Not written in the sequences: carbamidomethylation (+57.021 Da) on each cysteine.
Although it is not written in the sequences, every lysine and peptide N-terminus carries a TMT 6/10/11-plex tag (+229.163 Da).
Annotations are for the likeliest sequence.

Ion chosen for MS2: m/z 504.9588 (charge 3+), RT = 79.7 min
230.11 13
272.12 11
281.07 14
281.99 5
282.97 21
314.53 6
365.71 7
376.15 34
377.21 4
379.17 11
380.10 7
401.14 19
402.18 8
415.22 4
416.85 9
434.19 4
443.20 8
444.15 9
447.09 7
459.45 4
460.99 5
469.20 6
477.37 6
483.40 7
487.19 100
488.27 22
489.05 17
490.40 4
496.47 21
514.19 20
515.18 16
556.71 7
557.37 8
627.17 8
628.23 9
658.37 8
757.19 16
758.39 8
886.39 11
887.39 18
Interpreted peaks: 272.12 y2 +PR | 401.14 y3 +E | 514.19 y4 +I | 627.17 y5 +I | 658.37 b3 +LEW | 886.39 b5 +VE | 556.71 b7^2 +II | 379.17 y6^2 or b4^2 | 444.15 b5^2 or a2
ID: LEWVEIIEPR
Probability correct: 99%
Modifications: only the fixed ones; Error: -0.3 ppm; Intensity explained: 20%; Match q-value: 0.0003; Protein: Rho GTPase-activating protein 39 (ARHGAP39, Q9C0H5); Position in protein: 28-37; Measured neutral mass: 1511.855 Da; Residues whose order the peaks leave open: L1-W3, V4-E5, P9-R10

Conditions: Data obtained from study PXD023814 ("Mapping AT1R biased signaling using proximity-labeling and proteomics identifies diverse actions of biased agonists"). Sample from Homo sapiens. The sample: material: cells (streptavidin-enriched proximity-labeled proteins); genotype: doxycycline-inducible AT1R-APEX overexpression; extract: biotin-streptavidin enrichment; method: TMT multiplexed labeling, Orbitrap. The peptides result from digestion with trypsin. The experiment used CID for fragmentation. Expect fragment mass errors of up to 0.5 m/z.